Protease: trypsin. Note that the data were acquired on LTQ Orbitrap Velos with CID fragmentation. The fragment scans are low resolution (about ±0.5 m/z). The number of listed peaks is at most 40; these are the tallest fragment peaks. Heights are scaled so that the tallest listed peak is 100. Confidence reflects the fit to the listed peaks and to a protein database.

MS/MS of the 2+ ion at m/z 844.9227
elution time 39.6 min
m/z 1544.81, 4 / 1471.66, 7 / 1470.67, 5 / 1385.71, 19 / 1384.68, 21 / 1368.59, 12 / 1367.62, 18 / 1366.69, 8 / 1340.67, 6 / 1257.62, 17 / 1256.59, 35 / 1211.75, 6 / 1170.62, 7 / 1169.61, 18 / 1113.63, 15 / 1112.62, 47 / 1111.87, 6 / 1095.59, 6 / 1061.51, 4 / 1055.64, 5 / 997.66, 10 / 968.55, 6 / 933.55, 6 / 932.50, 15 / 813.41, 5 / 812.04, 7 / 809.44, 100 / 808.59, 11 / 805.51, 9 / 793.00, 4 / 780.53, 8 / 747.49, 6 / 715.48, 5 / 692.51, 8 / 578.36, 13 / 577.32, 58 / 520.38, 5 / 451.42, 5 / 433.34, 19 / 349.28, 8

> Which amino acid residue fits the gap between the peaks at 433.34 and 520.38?
Observed 87.04, residue mass 87.03, matched to serine (S).

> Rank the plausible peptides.
[iTRAQ8plex]-QSGGSYLDVESSR (near certain, 99%)

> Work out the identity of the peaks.
m/z 349.28: y3
m/z 577.32: y5
m/z 692.51: y6
m/z 805.51: y7
m/z 968.55: y8
m/z 1055.64: y9
m/z 1112.62: y10
m/z 1169.61: y11
m/z 1256.59: y12
m/z 433.34: b1
m/z 520.38: b2
m/z 997.66: b7
m/z 1211.75: b9
m/z 1340.67: b10
m/z 578.36: y5 isotope
m/z 1113.63: y10 isotope
m/z 1170.62: y11 isotope
m/z 1257.62: y12 isotope